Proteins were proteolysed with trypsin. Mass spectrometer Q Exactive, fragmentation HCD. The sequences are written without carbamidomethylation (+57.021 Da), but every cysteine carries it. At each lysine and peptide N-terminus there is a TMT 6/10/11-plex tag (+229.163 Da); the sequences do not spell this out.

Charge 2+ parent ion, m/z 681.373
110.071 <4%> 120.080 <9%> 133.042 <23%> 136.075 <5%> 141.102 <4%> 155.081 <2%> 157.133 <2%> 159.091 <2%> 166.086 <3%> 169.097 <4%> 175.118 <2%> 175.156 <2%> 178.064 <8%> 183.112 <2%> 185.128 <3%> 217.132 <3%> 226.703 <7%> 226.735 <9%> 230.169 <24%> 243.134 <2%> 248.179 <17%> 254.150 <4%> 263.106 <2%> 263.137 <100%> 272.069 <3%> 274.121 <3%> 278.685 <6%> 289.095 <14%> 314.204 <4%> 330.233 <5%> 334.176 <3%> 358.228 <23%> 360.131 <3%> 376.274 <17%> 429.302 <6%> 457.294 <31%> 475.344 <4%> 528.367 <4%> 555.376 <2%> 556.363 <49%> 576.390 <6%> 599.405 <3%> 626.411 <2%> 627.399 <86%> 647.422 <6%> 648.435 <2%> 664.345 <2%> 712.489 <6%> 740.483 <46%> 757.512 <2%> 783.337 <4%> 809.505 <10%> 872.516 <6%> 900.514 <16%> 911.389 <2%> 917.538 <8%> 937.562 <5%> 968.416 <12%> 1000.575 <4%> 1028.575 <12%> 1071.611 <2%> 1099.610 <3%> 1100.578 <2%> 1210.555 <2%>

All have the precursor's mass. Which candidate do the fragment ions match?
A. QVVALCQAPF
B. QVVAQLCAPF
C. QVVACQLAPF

Candidate A.

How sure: 0.99
Ions assigned: 120.080: immonium F, 133.042: immonium C(cam), 141.102: internal AP-CO, 157.133: internal AL-CO, 166.086: y1, 169.097: internal AP, 185.128: internal AL, 230.169: cleaved tag, 263.137: y2, 274.121: internal LC, 289.095: internal CQ, 330.233: a1, 334.176: y3, 358.228: b1, 360.131: internal CQA, 429.302: a2, 457.294: b2, 528.367: a3, 556.363: b3, 599.405: a4, 627.399: b4, 712.489: a5, 740.483: b5, 872.516: a6, 900.514: b6, 1000.575: a7, 1028.575: b7, 1071.611: a8, 1099.610: b8